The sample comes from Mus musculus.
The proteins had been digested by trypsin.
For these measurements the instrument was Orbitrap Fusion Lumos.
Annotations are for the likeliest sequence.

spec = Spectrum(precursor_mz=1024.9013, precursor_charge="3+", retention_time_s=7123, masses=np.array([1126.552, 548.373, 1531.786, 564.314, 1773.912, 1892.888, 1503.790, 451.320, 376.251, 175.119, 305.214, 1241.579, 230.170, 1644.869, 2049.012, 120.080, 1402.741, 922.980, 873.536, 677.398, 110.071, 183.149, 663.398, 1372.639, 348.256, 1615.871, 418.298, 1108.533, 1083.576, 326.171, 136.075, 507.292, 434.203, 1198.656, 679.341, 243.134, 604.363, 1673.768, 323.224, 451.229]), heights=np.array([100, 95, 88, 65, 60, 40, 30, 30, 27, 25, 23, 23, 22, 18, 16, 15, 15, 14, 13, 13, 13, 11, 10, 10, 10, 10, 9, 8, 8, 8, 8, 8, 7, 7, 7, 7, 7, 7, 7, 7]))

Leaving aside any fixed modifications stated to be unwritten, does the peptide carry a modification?
Yes. Reportable: a TMTpro tag on the N-terminus and a TMTpro tag on K21.

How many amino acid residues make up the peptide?
The peptide is 21 residues long.

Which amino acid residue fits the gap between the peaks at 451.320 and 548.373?
Gap 97.053: proline (P), residue mass 97.053.

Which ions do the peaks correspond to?
451.320 is y1 +K(+304.21); 548.373 is y2 +P; 663.398 is y3 +D; 873.536 is y5 +PI; 418.298 is b1 +(+304.21)-I; 507.292 is b5^2; 1198.656 is b7 +GQ; 1402.741 is b9 +FG; 1531.786 is b10 +E; 1644.869 is b11 +I; 1773.912 is b12 +E; 922.980 is b13^2 +A; 1503.790 is a10; 243.134 is internal EI; 326.171 is internal PID; 120.080 is F immonium; 136.075 is Y immonium; 305.214 is tag ion

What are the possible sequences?
(+304.21)-IREYFGQFGEIEAIELPIDPK(+304.21) (almost certain, 99%)

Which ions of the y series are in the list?
y1, y2, y3 and y5.

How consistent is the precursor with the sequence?
The calculated m/z equals 1024.9016; accordingly, the error equals -0.3 ppm.